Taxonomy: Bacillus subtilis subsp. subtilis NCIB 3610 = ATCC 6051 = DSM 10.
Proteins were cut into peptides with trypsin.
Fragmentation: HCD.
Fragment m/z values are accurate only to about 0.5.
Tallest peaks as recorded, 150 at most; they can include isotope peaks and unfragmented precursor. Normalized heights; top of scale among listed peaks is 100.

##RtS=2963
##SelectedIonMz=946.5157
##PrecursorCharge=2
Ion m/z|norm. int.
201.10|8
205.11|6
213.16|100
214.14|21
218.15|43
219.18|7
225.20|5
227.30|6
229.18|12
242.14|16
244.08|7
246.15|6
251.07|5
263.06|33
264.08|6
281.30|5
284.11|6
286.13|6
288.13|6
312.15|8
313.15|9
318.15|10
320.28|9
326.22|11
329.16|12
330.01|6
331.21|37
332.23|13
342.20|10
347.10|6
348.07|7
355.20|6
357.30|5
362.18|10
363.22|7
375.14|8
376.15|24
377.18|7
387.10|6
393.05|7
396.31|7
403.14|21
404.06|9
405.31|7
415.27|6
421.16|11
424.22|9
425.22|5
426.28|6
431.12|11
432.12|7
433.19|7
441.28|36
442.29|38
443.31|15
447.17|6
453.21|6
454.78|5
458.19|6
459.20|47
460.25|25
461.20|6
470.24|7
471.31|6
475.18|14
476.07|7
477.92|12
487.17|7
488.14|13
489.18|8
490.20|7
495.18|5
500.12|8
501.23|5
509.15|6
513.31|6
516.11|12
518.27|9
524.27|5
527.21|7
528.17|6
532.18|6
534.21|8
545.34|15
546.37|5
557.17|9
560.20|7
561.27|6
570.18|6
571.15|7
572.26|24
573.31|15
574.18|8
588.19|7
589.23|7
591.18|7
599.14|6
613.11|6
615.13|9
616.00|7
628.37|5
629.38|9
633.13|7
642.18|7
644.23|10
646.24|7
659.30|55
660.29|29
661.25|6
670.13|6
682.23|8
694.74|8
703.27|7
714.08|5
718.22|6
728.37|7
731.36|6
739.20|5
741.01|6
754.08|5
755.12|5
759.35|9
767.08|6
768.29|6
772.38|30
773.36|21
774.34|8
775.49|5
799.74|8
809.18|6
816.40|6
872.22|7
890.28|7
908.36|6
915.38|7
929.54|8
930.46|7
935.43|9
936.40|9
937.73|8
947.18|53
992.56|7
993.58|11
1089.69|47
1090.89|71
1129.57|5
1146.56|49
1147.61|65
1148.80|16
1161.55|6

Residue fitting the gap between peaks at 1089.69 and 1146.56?
The distance between the peaks is 56.87, which fits the residue mass of glycine (G), 57.02.

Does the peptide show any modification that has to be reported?
Yes, it carries oxidation on M5.

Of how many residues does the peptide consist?
Residue count: 18.

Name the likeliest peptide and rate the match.
VIIDM(ox)GTGPGYLSIQLAK (confident, 99%)

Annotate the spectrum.
201.10 -> y(2)-NH3+; 213.16 -> b(2)+; 218.15 -> y(2)+; 313.15 -> y(3)-H2O+; 326.22 -> b(3)+; 331.21 -> y(3)+; 441.28 -> b(4)+; 459.20 -> y(4)+; 545.34 -> y(10)++; 570.18 -> b(5)-H2O+; 572.26 -> y(5)+; 588.19 -> b(5)+; 659.30 -> y(6)+; 660.29 -> y(6)+ isotope; 728.37 -> b(7)-H2O+; 772.38 -> y(7)+; 935.43 -> y(8)+; 992.56 -> y(9)+; 1089.69 -> y(10)+; 1146.56 -> y(11)+

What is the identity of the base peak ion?
m/z 213.16 is labelled b(2)+, which refers to the first 2 residues (VI), charge 1+.

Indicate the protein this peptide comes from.
Uncharacterized protein YxbB (yxbB, P46326), residues 39 to 56.